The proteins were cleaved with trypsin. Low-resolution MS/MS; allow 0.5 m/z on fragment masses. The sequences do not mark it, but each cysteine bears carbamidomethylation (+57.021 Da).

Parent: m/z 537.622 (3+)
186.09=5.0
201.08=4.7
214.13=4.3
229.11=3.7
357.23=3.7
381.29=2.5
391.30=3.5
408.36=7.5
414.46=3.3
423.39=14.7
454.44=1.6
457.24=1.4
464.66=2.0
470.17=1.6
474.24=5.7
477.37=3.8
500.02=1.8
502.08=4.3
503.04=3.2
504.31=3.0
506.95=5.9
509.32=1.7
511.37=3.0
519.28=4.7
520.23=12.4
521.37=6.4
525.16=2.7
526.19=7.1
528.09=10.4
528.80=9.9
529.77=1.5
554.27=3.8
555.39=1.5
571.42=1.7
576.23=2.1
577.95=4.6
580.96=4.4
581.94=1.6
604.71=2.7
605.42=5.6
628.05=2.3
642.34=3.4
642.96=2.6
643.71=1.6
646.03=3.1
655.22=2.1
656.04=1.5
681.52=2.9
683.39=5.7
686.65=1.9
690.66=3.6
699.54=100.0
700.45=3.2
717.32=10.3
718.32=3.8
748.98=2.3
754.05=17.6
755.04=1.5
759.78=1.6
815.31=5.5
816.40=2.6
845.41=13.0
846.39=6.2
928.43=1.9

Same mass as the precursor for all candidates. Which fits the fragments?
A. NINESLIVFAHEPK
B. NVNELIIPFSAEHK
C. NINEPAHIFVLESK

It is B, NVNELIIPFSAEHK.

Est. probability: 99%
Peak identities: 186.09 [a2], 214.13 [b2], 408.36 [y7^2], 554.27 [y5-17], 555.39 [y5-17 13C], 577.95 [y10^2], 642.34 [y11^2], 683.39 [b6], 699.54 [y12^2], 748.98 [y13^2], 815.31 [y7], 816.40 [y7 13C]